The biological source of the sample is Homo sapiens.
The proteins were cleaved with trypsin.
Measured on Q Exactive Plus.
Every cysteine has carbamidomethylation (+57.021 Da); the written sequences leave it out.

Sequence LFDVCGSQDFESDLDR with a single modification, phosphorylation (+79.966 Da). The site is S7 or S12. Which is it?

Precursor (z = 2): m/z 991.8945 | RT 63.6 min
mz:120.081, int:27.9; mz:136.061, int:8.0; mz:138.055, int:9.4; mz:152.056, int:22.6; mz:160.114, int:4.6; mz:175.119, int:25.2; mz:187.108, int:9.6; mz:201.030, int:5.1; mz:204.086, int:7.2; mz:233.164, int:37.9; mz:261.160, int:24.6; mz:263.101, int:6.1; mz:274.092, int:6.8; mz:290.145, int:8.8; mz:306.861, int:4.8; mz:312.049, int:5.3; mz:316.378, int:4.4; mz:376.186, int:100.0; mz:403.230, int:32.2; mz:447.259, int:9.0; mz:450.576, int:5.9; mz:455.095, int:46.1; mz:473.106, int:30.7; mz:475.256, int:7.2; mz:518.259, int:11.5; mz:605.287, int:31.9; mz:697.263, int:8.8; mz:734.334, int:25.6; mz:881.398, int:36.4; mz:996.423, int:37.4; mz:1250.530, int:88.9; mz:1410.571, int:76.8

With the modification on S7 there is a fit to y5 at 605.287, y7 at 881.398 and y8 at 996.423; with it on S12 there is not. LFDVCGS(ph)QDFESDLDR, with S7 as the site.

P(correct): 0.99
Assignments: imm F (120.08) | y1 (175.12) | a2 (233.16) | b2 (261.16) | internal FD (263.10) | y2 (290.15) | b3 (376.19) | y3 (403.23) | a4 (447.26) | b4 (475.26) | y4 (518.26) | y5 (605.29) | y6 (734.33) | y7 (881.40) | y8 (996.42) | y11-H3PO4 (1250.53)